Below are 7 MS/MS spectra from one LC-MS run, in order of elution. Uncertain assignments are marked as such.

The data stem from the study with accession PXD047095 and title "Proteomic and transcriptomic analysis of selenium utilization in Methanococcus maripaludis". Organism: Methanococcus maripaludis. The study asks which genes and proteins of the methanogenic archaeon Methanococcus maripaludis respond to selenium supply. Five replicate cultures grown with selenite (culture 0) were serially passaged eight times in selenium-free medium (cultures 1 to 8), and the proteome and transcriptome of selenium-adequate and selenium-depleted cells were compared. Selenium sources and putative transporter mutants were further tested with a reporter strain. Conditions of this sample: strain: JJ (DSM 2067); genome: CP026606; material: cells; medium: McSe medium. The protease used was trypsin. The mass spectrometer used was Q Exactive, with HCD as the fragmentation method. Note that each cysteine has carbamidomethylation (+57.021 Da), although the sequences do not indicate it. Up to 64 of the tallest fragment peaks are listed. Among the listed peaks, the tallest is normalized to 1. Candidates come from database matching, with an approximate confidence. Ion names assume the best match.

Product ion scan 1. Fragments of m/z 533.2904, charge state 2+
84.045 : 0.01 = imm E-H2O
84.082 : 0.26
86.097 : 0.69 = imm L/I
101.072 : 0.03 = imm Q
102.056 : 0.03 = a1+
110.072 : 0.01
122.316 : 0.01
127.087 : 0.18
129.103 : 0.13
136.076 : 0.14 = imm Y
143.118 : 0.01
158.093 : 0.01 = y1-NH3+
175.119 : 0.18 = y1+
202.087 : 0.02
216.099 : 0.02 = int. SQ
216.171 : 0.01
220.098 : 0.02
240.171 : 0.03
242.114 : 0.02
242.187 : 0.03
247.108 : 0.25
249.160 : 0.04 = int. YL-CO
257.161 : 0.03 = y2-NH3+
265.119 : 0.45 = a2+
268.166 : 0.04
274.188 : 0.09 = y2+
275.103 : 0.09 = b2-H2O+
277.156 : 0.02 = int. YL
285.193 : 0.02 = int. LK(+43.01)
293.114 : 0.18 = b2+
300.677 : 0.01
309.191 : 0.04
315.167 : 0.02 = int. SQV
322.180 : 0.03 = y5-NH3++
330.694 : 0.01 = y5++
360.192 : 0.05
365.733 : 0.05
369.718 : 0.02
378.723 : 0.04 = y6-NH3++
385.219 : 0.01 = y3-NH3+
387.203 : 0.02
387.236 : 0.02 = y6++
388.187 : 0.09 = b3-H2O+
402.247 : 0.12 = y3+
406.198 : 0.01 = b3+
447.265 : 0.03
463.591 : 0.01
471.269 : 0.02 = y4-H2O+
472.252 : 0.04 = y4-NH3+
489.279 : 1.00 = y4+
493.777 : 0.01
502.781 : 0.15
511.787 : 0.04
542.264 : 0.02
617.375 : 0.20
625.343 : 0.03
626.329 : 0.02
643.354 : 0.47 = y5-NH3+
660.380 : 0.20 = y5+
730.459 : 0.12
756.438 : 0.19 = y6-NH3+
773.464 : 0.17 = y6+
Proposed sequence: EYLK(+43.01)SQVR - fairly confident, 90%
Measured neutral mass: 1064.566 Da

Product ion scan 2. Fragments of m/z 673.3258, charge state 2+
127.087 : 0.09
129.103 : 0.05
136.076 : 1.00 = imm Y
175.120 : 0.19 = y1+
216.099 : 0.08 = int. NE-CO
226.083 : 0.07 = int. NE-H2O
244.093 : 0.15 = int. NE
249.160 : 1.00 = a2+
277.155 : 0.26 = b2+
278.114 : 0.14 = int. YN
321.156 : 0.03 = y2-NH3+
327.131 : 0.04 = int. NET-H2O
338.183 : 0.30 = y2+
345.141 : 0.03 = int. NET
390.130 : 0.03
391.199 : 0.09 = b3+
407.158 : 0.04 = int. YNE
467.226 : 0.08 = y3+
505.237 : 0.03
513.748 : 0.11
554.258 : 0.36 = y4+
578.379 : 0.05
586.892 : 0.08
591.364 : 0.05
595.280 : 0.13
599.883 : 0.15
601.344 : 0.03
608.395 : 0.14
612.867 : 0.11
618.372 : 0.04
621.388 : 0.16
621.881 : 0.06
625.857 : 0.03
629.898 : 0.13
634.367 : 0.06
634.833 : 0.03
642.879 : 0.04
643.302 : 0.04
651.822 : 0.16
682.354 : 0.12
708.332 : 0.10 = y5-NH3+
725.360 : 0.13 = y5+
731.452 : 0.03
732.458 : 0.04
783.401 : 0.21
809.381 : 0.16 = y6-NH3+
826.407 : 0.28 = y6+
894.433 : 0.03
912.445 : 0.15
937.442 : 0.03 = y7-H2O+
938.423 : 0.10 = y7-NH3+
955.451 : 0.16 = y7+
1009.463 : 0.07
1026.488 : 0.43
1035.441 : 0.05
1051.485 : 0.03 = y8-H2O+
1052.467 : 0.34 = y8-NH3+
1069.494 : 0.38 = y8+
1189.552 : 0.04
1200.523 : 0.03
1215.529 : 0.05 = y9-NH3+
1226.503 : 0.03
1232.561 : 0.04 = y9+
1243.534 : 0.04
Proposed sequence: LYNETK(+43.01)SEYR - fairly confident, 90%
Measured neutral mass: 1344.637 Da

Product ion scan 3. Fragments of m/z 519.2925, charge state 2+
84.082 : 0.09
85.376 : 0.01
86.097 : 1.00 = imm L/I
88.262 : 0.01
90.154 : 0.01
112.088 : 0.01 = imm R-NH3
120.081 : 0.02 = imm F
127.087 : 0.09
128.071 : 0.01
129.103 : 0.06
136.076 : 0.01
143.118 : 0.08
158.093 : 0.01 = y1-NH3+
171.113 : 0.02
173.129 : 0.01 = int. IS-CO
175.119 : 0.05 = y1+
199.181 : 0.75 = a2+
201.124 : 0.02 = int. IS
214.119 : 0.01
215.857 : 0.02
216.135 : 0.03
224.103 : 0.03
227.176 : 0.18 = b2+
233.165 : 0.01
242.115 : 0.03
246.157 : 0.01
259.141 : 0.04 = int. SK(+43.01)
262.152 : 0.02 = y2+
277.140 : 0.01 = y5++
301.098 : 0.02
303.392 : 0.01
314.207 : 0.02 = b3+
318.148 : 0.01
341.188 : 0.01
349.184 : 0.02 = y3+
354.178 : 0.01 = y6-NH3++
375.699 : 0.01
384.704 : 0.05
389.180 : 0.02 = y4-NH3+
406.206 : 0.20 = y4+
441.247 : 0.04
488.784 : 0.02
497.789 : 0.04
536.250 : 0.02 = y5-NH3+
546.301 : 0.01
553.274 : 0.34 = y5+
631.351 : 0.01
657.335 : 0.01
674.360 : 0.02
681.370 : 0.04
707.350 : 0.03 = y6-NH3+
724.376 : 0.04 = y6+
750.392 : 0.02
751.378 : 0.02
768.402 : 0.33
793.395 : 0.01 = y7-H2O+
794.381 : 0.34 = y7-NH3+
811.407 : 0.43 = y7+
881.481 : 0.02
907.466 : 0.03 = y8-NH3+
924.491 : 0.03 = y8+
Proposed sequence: IISK(+43.01)FGSSR - fairly confident, 90%
Measured neutral mass: 1036.570 Da

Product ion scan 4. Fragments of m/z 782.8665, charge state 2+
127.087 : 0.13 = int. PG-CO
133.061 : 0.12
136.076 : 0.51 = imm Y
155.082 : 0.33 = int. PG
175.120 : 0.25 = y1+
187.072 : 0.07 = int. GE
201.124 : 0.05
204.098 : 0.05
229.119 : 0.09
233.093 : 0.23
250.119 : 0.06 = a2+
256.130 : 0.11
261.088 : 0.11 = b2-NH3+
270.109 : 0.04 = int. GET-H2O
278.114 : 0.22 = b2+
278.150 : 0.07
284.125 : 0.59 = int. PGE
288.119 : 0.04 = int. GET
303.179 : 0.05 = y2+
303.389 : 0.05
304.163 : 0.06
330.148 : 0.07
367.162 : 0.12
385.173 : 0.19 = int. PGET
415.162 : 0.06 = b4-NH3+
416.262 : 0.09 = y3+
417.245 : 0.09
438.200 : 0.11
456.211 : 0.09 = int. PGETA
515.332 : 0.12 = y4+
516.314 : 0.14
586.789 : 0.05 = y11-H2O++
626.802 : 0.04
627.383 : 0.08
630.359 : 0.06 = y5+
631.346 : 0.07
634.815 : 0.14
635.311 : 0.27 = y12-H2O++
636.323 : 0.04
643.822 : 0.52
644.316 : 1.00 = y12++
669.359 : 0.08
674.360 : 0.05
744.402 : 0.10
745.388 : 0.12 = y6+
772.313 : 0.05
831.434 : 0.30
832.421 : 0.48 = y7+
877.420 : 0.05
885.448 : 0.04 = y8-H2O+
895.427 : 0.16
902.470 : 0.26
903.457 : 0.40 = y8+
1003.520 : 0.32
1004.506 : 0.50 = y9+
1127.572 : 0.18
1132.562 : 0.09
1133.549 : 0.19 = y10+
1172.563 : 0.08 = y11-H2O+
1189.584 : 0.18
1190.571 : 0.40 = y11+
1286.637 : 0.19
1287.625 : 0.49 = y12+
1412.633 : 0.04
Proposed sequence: YNPGETASN(+0.98)DVLQR - leaning, 70% or YNPGETASNDVLQ(+0.98)R - doubtful, 25%
Measured neutral mass: 1563.718 Da

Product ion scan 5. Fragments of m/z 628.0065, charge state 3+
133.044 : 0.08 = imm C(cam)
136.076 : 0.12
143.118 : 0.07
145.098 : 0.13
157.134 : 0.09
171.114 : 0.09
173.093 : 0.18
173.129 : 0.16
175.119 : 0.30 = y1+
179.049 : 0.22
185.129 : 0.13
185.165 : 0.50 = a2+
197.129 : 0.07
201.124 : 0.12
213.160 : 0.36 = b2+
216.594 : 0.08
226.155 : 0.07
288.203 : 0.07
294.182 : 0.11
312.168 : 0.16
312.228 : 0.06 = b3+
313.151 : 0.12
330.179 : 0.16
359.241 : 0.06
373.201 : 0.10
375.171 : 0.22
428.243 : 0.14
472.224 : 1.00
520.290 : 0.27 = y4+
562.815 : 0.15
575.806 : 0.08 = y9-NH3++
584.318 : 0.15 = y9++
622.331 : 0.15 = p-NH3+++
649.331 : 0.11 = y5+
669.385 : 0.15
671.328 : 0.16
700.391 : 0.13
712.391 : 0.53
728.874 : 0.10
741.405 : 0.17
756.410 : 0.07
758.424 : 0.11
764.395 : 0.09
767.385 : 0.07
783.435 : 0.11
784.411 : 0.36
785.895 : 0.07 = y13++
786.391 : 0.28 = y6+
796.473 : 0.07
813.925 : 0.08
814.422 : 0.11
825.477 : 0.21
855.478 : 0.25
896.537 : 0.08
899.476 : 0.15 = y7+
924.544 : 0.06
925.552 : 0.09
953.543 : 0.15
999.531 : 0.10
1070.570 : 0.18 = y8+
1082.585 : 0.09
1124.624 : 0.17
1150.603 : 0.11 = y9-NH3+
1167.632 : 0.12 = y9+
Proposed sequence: IVVAACTPK(+43.01)IHEPTFR - fairly confident, 85%
Measured neutral mass: 1880.998 Da

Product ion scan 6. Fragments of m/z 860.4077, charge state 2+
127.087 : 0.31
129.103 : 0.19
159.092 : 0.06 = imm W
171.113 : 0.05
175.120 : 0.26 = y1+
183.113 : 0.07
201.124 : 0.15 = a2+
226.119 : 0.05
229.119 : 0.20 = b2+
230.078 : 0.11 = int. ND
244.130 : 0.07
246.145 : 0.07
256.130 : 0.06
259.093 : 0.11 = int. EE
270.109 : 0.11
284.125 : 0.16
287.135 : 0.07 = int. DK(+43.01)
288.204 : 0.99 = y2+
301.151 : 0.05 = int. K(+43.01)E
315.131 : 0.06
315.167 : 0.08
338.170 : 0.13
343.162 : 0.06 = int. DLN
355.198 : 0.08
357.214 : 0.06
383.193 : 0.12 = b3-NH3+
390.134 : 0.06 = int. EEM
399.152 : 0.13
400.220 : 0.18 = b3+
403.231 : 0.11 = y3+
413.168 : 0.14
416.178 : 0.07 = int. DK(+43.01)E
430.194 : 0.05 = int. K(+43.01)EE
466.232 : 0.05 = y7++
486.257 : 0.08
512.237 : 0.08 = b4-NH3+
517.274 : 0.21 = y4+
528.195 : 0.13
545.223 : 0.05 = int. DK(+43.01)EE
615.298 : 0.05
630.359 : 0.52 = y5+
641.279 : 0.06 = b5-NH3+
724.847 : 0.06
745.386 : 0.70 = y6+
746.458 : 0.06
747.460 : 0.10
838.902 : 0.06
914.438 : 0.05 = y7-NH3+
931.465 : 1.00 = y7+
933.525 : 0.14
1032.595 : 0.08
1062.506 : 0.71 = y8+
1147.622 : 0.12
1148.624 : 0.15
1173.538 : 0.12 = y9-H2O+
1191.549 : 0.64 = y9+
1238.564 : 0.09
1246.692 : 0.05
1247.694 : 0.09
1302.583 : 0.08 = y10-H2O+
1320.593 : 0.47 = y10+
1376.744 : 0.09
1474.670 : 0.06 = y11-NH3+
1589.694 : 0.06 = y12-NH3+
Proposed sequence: IDK(+43.01)EEMWDLNDLR - fairly confident, 90%
Measured neutral mass: 1718.801 Da

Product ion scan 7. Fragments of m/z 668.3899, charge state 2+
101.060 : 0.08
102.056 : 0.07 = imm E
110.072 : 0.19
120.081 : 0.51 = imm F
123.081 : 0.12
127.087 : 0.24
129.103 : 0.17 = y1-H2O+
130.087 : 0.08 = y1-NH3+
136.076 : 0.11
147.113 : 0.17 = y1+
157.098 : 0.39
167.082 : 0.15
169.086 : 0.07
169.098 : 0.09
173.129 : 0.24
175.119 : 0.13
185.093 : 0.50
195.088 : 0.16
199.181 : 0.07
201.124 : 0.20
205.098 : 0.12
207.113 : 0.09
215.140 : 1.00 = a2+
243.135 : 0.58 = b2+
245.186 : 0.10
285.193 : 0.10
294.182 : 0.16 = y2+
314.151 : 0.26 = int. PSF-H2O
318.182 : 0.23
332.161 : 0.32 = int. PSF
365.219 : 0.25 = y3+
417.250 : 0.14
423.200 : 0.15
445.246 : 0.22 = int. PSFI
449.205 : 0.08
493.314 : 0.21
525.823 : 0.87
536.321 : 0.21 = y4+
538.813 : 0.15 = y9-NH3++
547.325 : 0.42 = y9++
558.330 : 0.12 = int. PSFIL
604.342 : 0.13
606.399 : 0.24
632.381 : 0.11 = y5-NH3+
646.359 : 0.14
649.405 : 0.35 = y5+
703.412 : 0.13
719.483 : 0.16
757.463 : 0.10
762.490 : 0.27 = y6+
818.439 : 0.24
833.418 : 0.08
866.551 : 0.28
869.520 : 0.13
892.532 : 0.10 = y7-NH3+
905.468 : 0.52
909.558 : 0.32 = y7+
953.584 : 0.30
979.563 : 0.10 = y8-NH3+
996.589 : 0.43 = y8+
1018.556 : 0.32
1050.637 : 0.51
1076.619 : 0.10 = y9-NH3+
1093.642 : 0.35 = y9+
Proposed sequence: IEPSFILK(+43.01)AFK - fairly confident, 90%
Measured neutral mass: 1334.765 Da